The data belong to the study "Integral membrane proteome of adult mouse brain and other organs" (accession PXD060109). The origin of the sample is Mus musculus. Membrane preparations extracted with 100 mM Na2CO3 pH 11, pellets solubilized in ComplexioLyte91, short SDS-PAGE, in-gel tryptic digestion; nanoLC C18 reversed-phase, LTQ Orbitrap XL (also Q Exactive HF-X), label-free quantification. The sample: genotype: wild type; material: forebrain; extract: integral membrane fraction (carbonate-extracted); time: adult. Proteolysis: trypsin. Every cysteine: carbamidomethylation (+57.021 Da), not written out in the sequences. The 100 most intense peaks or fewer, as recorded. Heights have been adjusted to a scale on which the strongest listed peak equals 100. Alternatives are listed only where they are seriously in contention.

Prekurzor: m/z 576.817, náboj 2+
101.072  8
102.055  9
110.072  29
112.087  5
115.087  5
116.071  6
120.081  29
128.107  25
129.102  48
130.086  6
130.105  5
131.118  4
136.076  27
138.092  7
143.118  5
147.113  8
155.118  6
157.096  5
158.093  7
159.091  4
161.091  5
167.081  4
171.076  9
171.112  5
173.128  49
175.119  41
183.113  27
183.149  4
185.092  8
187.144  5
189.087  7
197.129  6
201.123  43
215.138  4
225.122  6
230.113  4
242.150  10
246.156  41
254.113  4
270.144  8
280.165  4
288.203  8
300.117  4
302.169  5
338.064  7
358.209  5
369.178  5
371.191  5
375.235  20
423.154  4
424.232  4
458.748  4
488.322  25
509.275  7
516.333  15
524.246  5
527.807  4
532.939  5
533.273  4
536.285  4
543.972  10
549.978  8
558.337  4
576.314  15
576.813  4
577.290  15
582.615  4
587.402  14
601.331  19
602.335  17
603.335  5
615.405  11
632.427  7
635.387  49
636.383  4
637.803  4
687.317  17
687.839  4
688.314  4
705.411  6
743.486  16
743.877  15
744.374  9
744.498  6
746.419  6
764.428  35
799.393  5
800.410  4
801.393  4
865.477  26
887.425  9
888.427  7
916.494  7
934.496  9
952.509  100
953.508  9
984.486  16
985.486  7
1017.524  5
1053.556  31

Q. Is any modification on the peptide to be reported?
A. Modifications to report: none.

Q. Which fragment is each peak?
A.
ion	m/z
E immonium	102.055
R-NH3 immonium	112.087
F immonium	120.081
y1-NH3	158.093
internal TS-CO	161.091
internal TS-H2O	171.076
a2	173.128
y1	175.119
b2-H2O	183.113
internal TS	189.087
b2	201.123
b3-H2O	270.144
y2	288.203
y3-NH3	358.209
b4-H2O	371.191
y3	375.235
y4	488.322
parent++	576.813
y5	635.387
y6-H2O	746.419
y6	764.428
y7	865.477
y8-H2O	934.496
y8	952.509
y8 iso1	953.508
y9	1053.556

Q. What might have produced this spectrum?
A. VTSTEFISLR
Estimated probability: 0.99

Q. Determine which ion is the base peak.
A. That peak, m/z 952.509, is y8: the last 8 residues (STEFISLR), charge 1+.